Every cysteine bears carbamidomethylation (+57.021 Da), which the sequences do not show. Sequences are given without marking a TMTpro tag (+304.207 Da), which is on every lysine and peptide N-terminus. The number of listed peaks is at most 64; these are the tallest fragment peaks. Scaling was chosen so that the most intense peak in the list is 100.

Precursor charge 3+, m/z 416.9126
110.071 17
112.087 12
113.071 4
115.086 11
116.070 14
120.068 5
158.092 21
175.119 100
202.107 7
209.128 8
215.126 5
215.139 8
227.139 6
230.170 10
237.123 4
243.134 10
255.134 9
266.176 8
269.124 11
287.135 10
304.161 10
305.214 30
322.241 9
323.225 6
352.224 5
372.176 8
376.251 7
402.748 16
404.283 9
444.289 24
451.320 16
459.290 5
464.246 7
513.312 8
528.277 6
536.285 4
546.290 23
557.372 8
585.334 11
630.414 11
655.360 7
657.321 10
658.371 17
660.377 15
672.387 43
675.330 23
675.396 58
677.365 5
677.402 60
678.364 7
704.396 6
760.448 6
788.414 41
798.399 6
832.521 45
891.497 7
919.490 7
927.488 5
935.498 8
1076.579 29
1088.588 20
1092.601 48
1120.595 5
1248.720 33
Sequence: RIEELER
Certainty: 50%
Alternative assignments: RLEELER (confidence 30%); RLEEIER (confidence 20%)
I/L variants: identical fragment masses.
Neutral mass: 1247.716 Da
Fragment matches (first sequence):
| m/z | ion |
|---|---|
| 112.087 | imm(R-NH3) |
| 158.092 | y1-NH3 |
| 175.119 | y1 |
| 209.128 | y3++ |
| 287.135 | y2-NH3 |
| 304.161 | y2 |
| 305.214 | tag ion |
| 352.224 | b3++ |
| 372.176 | internal IEE |
| 528.277 | y4-H2O |
| 546.290 | y4 |
| 557.372 | b2-NH3 |
| 657.321 | y5-H2O |
| 675.330 | y5 |
| 788.414 | y6 |
| 1248.720 | parent |

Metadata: Sample from Mus musculus. Sample details: material: chondrocytes; extract: total protein (unenriched); fraction: 04. Cleavage enzyme: trypsin. Run on Orbitrap Fusion Lumos.